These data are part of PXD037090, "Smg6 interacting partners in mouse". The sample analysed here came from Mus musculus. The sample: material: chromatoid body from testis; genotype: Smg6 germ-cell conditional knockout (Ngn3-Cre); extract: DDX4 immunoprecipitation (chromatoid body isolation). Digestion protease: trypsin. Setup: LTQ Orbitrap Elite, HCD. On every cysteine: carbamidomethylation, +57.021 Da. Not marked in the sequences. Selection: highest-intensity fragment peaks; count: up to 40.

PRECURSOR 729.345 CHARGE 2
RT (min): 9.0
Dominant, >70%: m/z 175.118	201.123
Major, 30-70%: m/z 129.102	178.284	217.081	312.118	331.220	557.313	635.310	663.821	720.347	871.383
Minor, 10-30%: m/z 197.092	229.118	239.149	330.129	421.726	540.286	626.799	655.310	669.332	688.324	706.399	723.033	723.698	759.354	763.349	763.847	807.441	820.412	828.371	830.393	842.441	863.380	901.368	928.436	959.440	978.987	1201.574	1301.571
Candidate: MGPSGGEGVEPERR
P(correct): 90%
Other possibilities: -
Mods: none; Share of listed intensity explained: 32%; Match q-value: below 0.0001; Source protein: LIM and SH3 domain protein 1 (Lasp1, Q61792); Residues whose order the peaks leave open: P3-E7, G8-E10, P11-E12
Peak labels: {"y1": 175.118, "y2": 331.220, "y4": 557.313, "y7": 842.441, "y7++": 421.726, "y12++": 635.310, "y13++": 663.821, "b10": 901.368, "y4-NH3": 540.286, "y5-NH3": 669.332, "y12-NH3++": 626.799, "y13-NH3++": 655.310}